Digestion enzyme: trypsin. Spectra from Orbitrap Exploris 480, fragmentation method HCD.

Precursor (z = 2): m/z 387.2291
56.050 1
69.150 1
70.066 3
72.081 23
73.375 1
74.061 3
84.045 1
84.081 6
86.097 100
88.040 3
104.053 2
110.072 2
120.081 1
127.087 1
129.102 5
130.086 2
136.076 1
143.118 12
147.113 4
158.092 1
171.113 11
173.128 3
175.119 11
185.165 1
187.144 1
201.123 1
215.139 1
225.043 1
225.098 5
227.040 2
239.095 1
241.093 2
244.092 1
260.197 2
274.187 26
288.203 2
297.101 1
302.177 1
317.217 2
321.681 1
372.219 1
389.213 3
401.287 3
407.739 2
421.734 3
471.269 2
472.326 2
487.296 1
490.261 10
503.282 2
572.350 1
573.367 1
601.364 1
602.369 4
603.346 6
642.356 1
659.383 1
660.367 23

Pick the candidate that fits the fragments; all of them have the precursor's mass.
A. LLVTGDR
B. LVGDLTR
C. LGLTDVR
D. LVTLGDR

LGLTDVR, option C. For the b and y ions, the match counts are 2 for A, 2 for B, 8 for C and 2 for D.

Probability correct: 0.98
Peak annotations: {"72.081": "imm V", "74.061": "imm T", "86.097": "imm L/I", "88.040": "imm D", "143.118": "a2", "158.092": "y1-NH3", "171.113": "b2", "175.119": "y1", "187.144": "internal LT-CO", "215.139": "internal LT", "274.187": "y2", "302.177": "y5(2+)", "321.681": "y6-H2O(2+)", "389.213": "y3", "490.261": "y4", "603.346": "y5", "642.356": "y6-H2O", "660.367": "y6"}